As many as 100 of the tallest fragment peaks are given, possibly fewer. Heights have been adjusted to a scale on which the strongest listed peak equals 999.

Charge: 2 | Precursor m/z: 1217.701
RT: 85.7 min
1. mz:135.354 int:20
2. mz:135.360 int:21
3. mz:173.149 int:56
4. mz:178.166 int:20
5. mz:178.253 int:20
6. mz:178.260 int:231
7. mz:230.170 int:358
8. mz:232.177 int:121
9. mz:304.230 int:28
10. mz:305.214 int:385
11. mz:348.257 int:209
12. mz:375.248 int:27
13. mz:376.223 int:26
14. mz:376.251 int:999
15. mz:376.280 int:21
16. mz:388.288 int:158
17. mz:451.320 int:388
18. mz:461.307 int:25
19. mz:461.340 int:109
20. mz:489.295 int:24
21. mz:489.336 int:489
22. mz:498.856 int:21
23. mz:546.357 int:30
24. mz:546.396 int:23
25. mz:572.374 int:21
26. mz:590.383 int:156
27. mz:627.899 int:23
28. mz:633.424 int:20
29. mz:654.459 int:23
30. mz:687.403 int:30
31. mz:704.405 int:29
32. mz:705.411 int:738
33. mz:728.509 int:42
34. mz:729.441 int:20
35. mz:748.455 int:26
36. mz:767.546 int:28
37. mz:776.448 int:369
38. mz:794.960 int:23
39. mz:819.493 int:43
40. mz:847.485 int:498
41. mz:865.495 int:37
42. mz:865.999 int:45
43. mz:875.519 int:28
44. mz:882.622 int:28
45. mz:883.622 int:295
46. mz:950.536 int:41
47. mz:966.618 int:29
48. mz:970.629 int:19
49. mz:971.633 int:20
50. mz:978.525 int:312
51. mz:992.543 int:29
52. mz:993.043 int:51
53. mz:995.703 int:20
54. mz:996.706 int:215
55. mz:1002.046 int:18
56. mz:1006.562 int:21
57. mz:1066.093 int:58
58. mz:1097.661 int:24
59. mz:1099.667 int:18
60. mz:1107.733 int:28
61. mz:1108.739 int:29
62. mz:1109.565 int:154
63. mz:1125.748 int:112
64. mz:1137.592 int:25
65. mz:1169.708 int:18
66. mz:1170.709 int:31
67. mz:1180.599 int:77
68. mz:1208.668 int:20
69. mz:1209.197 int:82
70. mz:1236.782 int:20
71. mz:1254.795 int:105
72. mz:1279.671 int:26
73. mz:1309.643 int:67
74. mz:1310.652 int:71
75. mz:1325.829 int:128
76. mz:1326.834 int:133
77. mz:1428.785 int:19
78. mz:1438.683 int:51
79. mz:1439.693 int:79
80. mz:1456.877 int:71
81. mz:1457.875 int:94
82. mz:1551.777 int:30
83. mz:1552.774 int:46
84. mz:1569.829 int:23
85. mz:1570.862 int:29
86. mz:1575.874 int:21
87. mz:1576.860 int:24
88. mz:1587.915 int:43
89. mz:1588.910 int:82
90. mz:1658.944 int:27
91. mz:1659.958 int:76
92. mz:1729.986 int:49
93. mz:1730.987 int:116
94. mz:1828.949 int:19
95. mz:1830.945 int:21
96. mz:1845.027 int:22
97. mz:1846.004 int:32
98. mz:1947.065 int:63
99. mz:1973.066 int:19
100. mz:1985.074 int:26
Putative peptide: (+304.21)-AITDAAMMAEELK(+304.21)K(+304.21)
Assignment confidence: 99%
Elemental formula: C88[13C]21H187N19[15N]6O31S2
Neutral mass: 2433.387 Da
Matched peaks:
mz,ion
376.251,b1
705.411,b4
847.485,b6
489.336,b2
451.320,y1
305.214,intact tag
776.448,b5
978.525,b7
883.622,y2
996.706,y3
348.257,a1
590.383,b3
1109.565,b8
1326.834,y6 13C
1325.829,y6
1125.748,y4
461.340,a2
1254.795,y5
1457.875,y7 13C
1439.693,b11 13C
1180.599,b9
1456.877,y7
1310.652,b10 13C
1309.643,b10
1438.683,b11
993.043,b13(2+) 13C
1729.986,y10
1552.774,b12 13C
865.999,y10(2+) 13C
1587.915,y8
819.493,a6
950.536,a7
865.495,y10(2+)
1551.777,b12
687.403,b4-H2O
992.543,b13(2+)
1108.739,y4-H2O 13C
1107.733,y4-H2O
1658.944,y9
748.455,a5
546.396,internal-LK(+304.21)
1845.027,y11
572.374,b3-H2O
1236.782,y5-H2O

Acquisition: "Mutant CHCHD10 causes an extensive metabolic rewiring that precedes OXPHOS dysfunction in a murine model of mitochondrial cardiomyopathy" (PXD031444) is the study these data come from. Sample species: Mus musculus. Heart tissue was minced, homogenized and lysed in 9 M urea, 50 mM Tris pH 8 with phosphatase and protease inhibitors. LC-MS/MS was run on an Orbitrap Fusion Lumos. Protein digestion was performed with trypsin. Spectra were recorded on Orbitrap Fusion Lumos using HCD fragmentation.